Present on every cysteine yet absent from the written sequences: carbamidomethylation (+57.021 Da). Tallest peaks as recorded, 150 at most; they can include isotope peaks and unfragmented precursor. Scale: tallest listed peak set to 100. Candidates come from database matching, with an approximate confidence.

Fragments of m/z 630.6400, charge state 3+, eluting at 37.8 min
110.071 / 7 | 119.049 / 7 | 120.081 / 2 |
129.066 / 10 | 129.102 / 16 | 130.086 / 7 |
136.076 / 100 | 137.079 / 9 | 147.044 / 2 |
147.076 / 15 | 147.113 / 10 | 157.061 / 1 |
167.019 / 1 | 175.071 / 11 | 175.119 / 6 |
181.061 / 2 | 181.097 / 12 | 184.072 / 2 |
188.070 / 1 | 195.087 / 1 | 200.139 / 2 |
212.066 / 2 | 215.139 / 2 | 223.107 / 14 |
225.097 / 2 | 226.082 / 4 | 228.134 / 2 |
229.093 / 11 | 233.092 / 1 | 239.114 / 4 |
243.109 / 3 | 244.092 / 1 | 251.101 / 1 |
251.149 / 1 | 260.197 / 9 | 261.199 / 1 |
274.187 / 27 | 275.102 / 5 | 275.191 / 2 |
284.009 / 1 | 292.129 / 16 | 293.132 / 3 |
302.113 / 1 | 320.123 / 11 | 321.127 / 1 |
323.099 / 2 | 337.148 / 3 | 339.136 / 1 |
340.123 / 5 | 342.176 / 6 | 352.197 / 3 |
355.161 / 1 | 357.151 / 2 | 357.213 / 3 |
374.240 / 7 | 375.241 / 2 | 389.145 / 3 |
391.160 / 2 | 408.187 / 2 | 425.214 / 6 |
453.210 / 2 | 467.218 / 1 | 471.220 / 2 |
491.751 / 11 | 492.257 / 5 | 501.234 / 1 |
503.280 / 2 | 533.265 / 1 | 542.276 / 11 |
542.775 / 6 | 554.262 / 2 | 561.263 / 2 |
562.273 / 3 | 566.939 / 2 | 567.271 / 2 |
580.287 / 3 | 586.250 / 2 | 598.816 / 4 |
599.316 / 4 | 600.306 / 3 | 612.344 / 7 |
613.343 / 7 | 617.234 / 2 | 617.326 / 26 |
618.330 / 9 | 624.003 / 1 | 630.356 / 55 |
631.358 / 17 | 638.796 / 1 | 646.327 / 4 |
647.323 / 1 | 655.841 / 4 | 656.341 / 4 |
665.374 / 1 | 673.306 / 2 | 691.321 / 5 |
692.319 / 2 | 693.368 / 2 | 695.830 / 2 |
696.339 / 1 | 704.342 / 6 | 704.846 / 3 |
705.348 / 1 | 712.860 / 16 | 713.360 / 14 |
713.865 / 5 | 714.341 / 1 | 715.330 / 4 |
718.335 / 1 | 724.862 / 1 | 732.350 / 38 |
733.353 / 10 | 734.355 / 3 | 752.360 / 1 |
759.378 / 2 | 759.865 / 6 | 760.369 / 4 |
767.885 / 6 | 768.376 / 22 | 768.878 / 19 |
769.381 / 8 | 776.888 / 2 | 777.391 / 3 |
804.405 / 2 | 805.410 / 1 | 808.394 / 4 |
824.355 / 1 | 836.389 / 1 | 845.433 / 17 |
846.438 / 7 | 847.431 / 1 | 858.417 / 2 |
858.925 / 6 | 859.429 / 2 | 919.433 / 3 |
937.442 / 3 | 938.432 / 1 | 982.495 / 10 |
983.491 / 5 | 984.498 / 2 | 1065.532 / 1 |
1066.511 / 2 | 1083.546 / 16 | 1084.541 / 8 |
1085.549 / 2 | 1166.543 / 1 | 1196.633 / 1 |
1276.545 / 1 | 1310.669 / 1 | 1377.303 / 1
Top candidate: SSYQNNITHLN(deam)NENLK
Confidence: almost certain, 99%
PTMs: deamidation on N11
Chemical formula: C79H124N24O30
Theoretical neutral mass: 1888.8915 Da
Mass error: +3.5 ppm
Bonds covered: 14 of 15
Observed mass: 1888.898 Da
Residues whose order the peaks leave open: none
Annotation: imm H = 110.071, y(1)-18 = 129.102, y(1)-17 = 130.086, imm Y = 136.076, imm Y M+1 = 137.079, a(2) = 147.076, y(1) = 147.113, b(2)-18 = 157.061, b(2) = 175.071, int. NI-28 = 200.139, int. IT = 215.139, int. SY-28 = 223.107, int. NE-18 = 226.082, int. NI = 228.134, int. NN = 229.093, int. SY-18 = 233.092, int. TH = 239.114, int. QN = 243.109, int. NE = 244.092, int. SY = 251.101, int. HL = 251.149, y(2) = 260.197, y(2) M+1 = 261.199, int. YQ = 292.129, int. YQ M+1 = 293.132, b(3)-18 = 320.123, b(3)-18 M+1 = 321.127, int. NNI = 342.176, int. ITH = 352.197, int. QNN = 357.151, y(3)-17 = 357.213, y(3) = 374.240, y(3) M+1 = 375.241, int. NENL = 471.220, y(8)^2 = 491.751, y(8)^2 M+1 = 492.257, y(4) = 503.280, y(9)-18^2 = 533.265, y(9)^2 = 542.276, y(9)^2 M+1 = 542.775, y(10)^2 = 598.816, y(5)-18 = 599.316, y(5) = 617.326, y(5) M+1 = 618.330, y(11)^2 = 655.841, y(11)^2 M+1 = 656.341, y(12)-17^2 = 704.342, y(12)-17^2 M+1 = 704.846, y(12)-17^2 M+2 = 705.348, y(12)^2 = 712.860, y(12)^2 M+1 = 713.360, y(12)^2 M+2 = 713.865, y(6)-18 = 714.341, y(6)-17 = 715.330, y(6) = 732.350, y(6) M+1 = 733.353, y(6) M+2 = 734.355, y(13)-18^2 = 767.885, y(13)-17^2 = 768.376, y(13)-17^2 M+1 = 768.878, y(13)-17^2 M+2 = 769.381, y(13)^2 = 776.888, y(13)^2 M+1 = 777.391, y(7) = 845.433, y(7) M+1 = 846.438, y(14)^2 = 858.417, y(8) = 982.495, y(8) M+1 = 983.491, y(8) M+2 = 984.498, y(9)-18 = 1065.532, y(9)-17 = 1066.511, y(9) = 1083.546, y(9) M+1 = 1084.541, y(9) M+2 = 1085.549, y(10) = 1196.633, y(11) = 1310.669

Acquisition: Sampled organism(s): Homo sapiens. Ion dissociation was performed by HCD.